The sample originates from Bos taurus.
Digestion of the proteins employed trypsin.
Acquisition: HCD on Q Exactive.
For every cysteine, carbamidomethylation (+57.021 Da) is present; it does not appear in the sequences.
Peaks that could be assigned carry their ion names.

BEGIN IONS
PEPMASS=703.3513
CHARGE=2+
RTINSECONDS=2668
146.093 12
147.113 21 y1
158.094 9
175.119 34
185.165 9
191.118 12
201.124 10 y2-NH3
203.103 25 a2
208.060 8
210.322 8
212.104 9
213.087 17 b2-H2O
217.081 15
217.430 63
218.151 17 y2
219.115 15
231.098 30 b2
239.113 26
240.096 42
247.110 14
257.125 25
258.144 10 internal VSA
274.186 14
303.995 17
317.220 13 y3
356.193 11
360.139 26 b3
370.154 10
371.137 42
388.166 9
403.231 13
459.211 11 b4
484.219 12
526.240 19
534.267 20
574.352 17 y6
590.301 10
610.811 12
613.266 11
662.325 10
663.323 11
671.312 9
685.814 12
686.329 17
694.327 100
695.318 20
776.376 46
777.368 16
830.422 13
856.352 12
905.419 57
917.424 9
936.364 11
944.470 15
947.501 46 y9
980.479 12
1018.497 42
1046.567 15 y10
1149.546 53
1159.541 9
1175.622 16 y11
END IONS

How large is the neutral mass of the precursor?
1404.688 Da, which is the difference m/z − 1.00728 multiplied by 2.

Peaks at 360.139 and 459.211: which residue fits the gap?
Peak-to-peak difference 99.072; matches valine (V), residue mass 99.068.

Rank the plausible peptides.
1. TEEVCNVSAVVAK - confident, 99%
Likely co-fragmented peptide: QQMLENQMEVR (2+), giving 175.119: y1, 257.125: b2, 274.186: y2, 388.166: b3, 403.231: y3, 776.376: y6, 905.419: y7, 1018.497: y8, 1149.546: y9